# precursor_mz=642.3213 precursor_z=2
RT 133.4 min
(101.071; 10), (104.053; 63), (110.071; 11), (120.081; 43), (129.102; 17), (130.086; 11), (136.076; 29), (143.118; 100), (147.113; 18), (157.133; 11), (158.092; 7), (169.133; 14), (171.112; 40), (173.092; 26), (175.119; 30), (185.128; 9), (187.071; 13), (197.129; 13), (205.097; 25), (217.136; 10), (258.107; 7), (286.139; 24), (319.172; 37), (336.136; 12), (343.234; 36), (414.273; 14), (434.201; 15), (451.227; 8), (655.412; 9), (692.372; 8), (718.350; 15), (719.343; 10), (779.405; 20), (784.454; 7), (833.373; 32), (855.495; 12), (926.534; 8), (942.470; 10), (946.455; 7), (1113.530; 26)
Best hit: AVGNYSQIFER
Assignment confidence: near certain
PTMs: none
Chemical formula: C57H86N16O18
Theoretical neutral mass: 1282.6306 Da
Error: -2.0 ppm
Bonds covered: 6 of 10
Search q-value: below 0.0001
Source protein: General L-amino acid-binding periplasmic protein AapJ (aapJ_1, A0ABR4R8J9)
Residues: 304-314
Species: Bordetella bronchiseptica
Precursor neutral mass: 1282.628 Da
Interpreted peaks: a2+ 143.12; imm. F 120.08; b2+ 171.11; y1+ 175.12; imm. Y 136.08; y9+ 1113.53; y6+ 779.41; y3-NH3+ 434.20; y7+ 942.47; imm. Q 101.07; y3+ 451.23; y5+ 692.37; y1-NH3+ 158.09
Probable co-eluting peptide: GIDAAAEAGLAPVK (2+, m/z 641.85): y1+ 147.11; b3+ 286.14; y3+ 343.23; y4+ 414.27; y7+ 655.41; y8+ 784.45; y9+ 855.50; y10+ 926.53

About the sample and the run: Sample: Bordetella bronchiseptica. The peptides come from proteins digested with trypsin. The peptides were measured on Q Exactive.